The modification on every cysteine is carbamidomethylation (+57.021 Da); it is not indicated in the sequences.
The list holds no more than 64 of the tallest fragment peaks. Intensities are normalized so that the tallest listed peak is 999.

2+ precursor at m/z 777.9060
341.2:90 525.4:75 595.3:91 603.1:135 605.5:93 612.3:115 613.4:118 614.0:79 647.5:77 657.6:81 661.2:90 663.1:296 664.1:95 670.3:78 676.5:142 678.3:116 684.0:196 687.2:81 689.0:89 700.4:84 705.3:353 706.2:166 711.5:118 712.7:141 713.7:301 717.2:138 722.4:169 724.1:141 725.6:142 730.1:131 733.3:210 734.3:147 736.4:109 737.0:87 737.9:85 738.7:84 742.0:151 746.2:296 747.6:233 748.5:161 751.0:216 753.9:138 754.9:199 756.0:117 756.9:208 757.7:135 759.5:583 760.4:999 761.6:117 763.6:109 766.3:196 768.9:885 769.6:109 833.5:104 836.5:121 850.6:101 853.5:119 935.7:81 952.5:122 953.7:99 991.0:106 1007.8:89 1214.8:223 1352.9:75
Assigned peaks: 341.2 y_3 +HGK | 612.3 y_5 +RD | 725.6 y_6 +L | 853.5 y_7 +Q | 952.5 y_8 +V | 613.4 y_10^2+ +CI | 603.1 b_5 | 1214.8 b_10 | 705.3 b_12^2+ +HG | 595.3 y_5-17 | 768.9 precursor-18^2+
Best hit: SLECIVQLRDHGK
Match confidence: 0.99
Mods: only the fixed ones
Precursor mass error: -0.6 ppm
Share of listed intensity explained: 22%
Backbone bonds with an ion: 7 of 12
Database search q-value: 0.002
Species: Mus musculus
Observed mass: 1553.797 Da

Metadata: The sample material stems from Mus musculus. Recorded for this sample: strain: Neuro2A; material: cells; extract: anti-FLAG immunoprecipitate. Digestion of the proteins employed trypsin. The mass spectrometer was LTQ Orbitrap. The fragment scans are low resolution (about ±0.5 m/z).